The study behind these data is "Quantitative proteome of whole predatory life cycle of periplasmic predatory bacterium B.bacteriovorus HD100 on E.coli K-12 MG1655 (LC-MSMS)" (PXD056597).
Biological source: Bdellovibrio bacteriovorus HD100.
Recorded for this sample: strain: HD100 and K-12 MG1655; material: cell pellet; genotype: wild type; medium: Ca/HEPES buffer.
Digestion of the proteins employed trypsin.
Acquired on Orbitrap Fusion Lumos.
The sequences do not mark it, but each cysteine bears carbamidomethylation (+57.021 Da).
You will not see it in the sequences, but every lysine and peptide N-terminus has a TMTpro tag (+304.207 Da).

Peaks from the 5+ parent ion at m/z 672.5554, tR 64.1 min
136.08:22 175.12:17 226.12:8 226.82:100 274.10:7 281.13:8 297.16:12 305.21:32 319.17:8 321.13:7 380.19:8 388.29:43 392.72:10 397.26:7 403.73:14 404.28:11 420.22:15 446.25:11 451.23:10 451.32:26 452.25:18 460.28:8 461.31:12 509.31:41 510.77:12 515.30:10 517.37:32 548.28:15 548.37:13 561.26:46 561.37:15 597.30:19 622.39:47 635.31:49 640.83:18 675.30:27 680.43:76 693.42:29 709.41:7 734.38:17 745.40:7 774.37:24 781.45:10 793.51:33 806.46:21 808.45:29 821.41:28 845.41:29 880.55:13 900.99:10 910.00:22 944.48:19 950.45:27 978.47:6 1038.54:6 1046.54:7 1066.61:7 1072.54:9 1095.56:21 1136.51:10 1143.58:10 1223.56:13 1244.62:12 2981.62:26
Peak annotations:
m/z 136.08: imm. Y
m/z 175.12: y1
m/z 226.12: PAG internal
m/z 281.13: y5^2+
m/z 297.16: PAGA internal
m/z 305.21: intact tag
m/z 509.31: b2
m/z 548.28: y24^5+
m/z 561.26: y5
m/z 622.39: b3
m/z 675.30: y6
m/z 693.42: b4
m/z 774.37: y7
m/z 781.45: GYQK internal
m/z 808.45: b5
m/z 845.41: y8
m/z 900.99: b11-18^2+
m/z 910.00: b11^2+
m/z 944.48: y9
m/z 1038.54: b7
m/z 1072.54: y10
m/z 1095.56: b8
m/z 1143.58: y11
m/z 1244.62: y12
Leading candidate: GFIADTEGYQKPAGATAQVAVNPSSDR (0.99)
Modified residues: only the fixed ones | Chemical formula: C134[13C]14H234N36[15N]4O48 | Mass error: -1.3 ppm | Intensity explained: 39% | From protein: Aconitate hydratase A (leuC, Q6MJJ3) | Residues: 512-538 | Species: Bdellovibrio bacteriovorus | Observed mass: 3357.741 Da